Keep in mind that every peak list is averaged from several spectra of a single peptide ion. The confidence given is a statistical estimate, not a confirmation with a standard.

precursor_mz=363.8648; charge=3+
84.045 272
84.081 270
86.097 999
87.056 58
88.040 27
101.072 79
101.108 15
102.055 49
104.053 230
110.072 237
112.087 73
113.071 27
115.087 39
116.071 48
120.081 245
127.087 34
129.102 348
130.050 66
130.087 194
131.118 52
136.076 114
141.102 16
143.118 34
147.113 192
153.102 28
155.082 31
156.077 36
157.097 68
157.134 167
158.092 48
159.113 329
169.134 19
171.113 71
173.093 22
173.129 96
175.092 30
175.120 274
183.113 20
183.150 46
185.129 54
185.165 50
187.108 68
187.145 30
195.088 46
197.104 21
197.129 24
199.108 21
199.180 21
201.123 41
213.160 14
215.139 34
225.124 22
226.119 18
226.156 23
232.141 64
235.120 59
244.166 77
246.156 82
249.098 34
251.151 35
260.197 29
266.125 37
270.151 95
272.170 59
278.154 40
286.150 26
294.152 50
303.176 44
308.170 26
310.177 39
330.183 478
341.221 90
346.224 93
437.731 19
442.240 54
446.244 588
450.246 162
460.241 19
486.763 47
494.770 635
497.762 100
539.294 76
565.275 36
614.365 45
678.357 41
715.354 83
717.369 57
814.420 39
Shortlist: {"TPGRLDFQR": "99%"}
Modified residues: none | Elemental formula: C47H76N16O14 | Monoisotopic mass: 1088.5727 Da | Share of listed intensity explained: 48% | Cleavages seen: 7 of 8 | Order taken from the database: G3-R4
Peak assignments: 84.045 [immonium Q-NH3] | 86.097 [immonium L/I] | 88.040 [immonium D] | 101.072 [immonium Q] | 112.087 [immonium R-NH3] | 120.081 [immonium F] | 158.092 [y1-NH3] | 171.113 [a2] | 175.120 [y1] | 199.108 [b2] | 286.150 [y2-NH3] | 303.176 [y2] | 330.183 [y8^3] | 437.731 [y7-NH3^2] | 442.240 [internal-GRLD] | 446.244 [y7^2] | 450.246 [y3] | 494.770 [y8^2] | 539.294 [internal-PGRLD] | 565.275 [y4] | 678.357 [y5]

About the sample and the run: Taxon: Escherichia coli. These are HCD spectra.